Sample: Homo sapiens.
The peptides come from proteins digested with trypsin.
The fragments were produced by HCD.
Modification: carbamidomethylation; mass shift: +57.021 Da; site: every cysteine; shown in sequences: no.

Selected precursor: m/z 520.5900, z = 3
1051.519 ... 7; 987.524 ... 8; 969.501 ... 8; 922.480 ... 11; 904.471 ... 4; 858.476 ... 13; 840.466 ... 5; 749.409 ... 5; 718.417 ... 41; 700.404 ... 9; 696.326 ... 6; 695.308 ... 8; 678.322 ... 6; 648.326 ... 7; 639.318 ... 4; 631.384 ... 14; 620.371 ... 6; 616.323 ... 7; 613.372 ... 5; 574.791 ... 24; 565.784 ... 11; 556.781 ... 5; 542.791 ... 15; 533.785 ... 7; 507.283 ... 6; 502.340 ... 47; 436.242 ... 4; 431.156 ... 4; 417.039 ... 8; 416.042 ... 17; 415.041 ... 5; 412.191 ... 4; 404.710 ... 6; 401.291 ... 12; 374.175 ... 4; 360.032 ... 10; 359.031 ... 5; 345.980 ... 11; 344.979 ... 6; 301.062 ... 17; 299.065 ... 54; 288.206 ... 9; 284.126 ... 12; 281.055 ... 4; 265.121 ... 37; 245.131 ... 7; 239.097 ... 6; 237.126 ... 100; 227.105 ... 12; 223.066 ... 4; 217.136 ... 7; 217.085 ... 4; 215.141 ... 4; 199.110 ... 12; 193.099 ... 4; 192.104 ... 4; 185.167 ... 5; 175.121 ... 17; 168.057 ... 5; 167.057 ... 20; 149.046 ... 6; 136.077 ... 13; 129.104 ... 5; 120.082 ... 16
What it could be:
1. TYFPEGM[+15.9949]SETLIR	0.99
PTMs: oxidation on M7; Elemental formula: C69H106N16O23S; Theoretical neutral mass: 1558.7337 Da; Source protein: STE20-related kinase adapter protein beta (STRADB, Q9C0K7); Taxon: Homo sapiens
Labelled peaks: immonium F = 120.082 | immonium Y = 136.077 | y1 = 175.121 | PE-28 internal = 199.110 | TL internal = 215.141 | SE internal = 217.085 | FP-28 internal = 217.136 | PE internal = 227.105 | a2 = 237.126 | FP internal = 245.131 | b2 = 265.121 | PEG internal = 284.126 | y2 = 288.206 | FPE internal = 374.175 | y3 = 401.291 | b3 = 412.191 | y4 = 502.340 | y10-64^2 = 542.791 | y10-18^2 = 565.784 | y10^2 = 574.791 | y5-18 = 613.372 | y11-64^2 = 616.323 | y5 = 631.384 | y11-18^2 = 639.318 | y11^2 = 648.326 | b6 = 695.308 | y6-18 = 700.404 | y6 = 718.417 | y8-64 = 858.476 | y8-18 = 904.471 | y8 = 922.480 | y9-64 = 987.524 | y9 = 1051.519